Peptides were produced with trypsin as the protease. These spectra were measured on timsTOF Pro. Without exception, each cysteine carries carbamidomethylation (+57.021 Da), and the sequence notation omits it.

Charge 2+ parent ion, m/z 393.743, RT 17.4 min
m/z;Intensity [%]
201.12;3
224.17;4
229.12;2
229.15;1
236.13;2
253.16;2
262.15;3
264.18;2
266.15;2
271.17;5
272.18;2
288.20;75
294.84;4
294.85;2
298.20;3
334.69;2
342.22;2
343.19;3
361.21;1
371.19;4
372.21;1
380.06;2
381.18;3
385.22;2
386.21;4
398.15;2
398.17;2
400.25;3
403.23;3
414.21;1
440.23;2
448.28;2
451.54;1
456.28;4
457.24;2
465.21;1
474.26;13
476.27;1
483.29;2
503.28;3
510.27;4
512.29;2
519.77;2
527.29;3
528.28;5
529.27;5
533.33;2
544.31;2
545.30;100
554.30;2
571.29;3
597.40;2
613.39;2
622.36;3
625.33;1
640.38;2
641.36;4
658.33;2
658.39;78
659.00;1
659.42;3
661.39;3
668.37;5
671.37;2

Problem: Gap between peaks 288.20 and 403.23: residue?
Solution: That is a gap of 115.03, so it matches aspartate (D) (residue mass 115.03).

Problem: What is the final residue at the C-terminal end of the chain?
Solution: R, arginine.

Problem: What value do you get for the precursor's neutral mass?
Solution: Neutral mass: 785.471 Da; formula: (m/z − 1.00728) × 2.

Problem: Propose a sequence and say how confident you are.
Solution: KIAADLR (99%)

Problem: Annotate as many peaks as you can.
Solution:
545.30,y5
658.39,y6
288.20,y2
474.26,y4
271.17,y2-NH3
528.28,y5-NH3
641.36,y6-NH3
386.21,y3-NH3
224.17,b2-H2O
527.29,y5-H2O
403.23,y3
229.12,y4-NH3(2+)
457.24,y4-NH3
640.38,y6-H2O
385.22,y3-H2O

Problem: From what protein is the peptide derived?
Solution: Peptidase, M16 family (CCNA_02721, A0A0H3CCX1), residues 881 to 887.

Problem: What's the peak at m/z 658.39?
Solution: m/z 658.39, ion y6, the last 6 residues (IAADLR), charge 1+.

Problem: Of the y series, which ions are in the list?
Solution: y2, y3, y4, y5 and y6.